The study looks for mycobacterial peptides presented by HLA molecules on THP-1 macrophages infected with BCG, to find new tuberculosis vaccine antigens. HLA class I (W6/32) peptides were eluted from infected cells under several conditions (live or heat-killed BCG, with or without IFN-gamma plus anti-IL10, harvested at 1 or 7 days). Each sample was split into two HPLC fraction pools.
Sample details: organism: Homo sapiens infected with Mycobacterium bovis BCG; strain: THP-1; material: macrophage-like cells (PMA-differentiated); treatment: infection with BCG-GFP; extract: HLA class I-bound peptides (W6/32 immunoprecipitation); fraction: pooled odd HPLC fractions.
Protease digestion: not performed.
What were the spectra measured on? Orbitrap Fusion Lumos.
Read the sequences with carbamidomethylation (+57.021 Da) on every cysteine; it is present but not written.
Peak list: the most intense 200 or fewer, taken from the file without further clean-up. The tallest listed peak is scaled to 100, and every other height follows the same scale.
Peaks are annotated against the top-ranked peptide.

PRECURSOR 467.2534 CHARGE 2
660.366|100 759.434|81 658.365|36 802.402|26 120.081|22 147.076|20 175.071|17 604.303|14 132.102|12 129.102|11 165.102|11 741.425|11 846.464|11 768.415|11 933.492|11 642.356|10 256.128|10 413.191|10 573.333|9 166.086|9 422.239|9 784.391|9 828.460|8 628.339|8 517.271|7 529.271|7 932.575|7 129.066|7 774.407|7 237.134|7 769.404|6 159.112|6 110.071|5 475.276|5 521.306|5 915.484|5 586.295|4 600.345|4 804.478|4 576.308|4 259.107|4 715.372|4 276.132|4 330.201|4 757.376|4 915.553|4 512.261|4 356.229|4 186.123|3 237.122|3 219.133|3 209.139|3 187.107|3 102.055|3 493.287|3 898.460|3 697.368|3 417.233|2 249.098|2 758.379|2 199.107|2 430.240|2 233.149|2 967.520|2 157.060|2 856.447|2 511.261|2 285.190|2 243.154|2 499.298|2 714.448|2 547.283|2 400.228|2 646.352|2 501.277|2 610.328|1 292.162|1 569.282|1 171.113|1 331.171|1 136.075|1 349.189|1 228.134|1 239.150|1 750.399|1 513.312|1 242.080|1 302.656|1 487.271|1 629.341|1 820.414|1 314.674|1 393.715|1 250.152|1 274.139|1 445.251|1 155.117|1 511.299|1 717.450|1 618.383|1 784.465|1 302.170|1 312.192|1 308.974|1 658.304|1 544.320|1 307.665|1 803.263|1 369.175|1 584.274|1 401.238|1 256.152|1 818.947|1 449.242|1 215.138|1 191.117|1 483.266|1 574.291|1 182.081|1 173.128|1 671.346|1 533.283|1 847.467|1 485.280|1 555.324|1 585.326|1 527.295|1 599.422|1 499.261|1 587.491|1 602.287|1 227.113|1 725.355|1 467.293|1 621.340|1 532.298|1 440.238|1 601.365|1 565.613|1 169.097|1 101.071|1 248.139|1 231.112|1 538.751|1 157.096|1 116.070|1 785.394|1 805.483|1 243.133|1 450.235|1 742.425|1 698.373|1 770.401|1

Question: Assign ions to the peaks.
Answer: {"132.10": "y1 +L", "219.13": "y2 +S", "660.37": "y6", "759.43": "y7 +V", "846.46": "y8 +S", "175.07": "b2 +SS", "274.14": "b3 +V", "430.24": "b4 +R", "527.30": "b5 +P", "628.34": "b6 +T", "314.67": "b6(2+)", "715.37": "b7 +S", "802.40": "b8 +S", "642.36": "y6-H2O", "741.43": "y7-H2O", "828.46": "y8-H2O", "157.06": "b2-H2O", "256.13": "b3-H2O", "610.33": "b6-H2O", "784.39": "b8-H2O", "147.08": "a2", "499.30": "a5", "600.35": "a6", "774.41": "a8", "933.49": "prec", "159.11": "internal SV-CO", "169.10": "internal SV-H2O", "171.11": "internal PT-CO", "187.11": "internal SV", "199.11": "internal PT", "629.34": "b6 isotope", "742.43": "y7-H2O isotope", "785.39": "b8-H2O isotope", "847.47": "y8 isotope"}

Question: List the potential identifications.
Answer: SSVRPTSSL
Estimated confidence: 99%

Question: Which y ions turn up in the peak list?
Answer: y1, y2, y6, y7 and y8.

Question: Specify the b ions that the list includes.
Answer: b2, b3, b4, b5, b6, b7 and b8.